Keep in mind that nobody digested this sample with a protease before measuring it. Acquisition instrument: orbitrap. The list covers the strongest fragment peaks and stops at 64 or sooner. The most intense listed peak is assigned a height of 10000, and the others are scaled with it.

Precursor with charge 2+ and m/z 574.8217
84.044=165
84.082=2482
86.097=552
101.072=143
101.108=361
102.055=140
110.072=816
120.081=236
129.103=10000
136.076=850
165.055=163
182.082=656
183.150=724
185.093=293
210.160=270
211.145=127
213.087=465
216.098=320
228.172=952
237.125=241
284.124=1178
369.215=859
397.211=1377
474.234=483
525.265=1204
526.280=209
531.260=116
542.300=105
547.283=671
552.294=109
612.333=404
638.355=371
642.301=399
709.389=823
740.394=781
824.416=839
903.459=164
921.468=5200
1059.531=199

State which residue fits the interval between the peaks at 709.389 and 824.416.
Between the peaks lies a gap of 115.027, matching aspartate (D), for which the residue mass is 115.027.

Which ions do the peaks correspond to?
84.044	imm(Q-NH3)
84.082	imm(K-NH3)
86.097	imm(L/I)
101.072	imm(Q)
101.108	a1
136.076	imm(Y)
182.082	y1
210.160	b2-H2O
211.145	b2-NH3
228.172	b2
284.124	int. PDA
397.211	int. PDAI
525.265	y4
612.333	int. PDAIKS
638.355	y5
709.389	y6
824.416	y7
903.459	y8-H2O
921.468	y8

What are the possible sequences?
KVPDAIKSQY
Confidence in the match: 99%
Not ruled out: none close